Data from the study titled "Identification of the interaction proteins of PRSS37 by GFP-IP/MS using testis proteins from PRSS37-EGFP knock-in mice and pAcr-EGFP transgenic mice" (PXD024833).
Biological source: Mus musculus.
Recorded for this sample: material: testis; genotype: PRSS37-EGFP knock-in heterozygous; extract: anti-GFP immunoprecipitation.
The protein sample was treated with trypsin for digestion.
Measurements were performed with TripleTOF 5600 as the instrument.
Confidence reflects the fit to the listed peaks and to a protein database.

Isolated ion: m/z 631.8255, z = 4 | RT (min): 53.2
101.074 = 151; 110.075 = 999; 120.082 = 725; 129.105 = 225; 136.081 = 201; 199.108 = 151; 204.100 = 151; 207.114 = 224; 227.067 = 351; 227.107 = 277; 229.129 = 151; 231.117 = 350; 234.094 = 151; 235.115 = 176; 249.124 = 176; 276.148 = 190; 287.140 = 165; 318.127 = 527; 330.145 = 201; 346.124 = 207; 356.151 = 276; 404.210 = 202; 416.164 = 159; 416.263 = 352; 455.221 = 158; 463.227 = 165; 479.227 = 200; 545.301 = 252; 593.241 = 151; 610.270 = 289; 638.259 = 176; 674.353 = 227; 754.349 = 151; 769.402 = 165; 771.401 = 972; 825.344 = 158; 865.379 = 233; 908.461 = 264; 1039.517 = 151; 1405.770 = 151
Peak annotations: 416.263 -> y4, 545.301 -> y5, 674.353 -> y6, 771.401 -> y7, 908.461 -> y8, 1405.770 -> y13, 229.129 -> y2-NH3, 638.259 -> b5-H2O, 865.379 -> b7-H2O, 249.124 -> a2, 120.082 -> immonium F
Match: EFQNHLNHVVDGLIHPEEVAAR
Confidence: probable, 90%
Modified residues: none
Cleavages seen: 6 of 21
Protein's organism: Mus musculus
Order taken from the database: E1-V9, V10-I14, V19-R22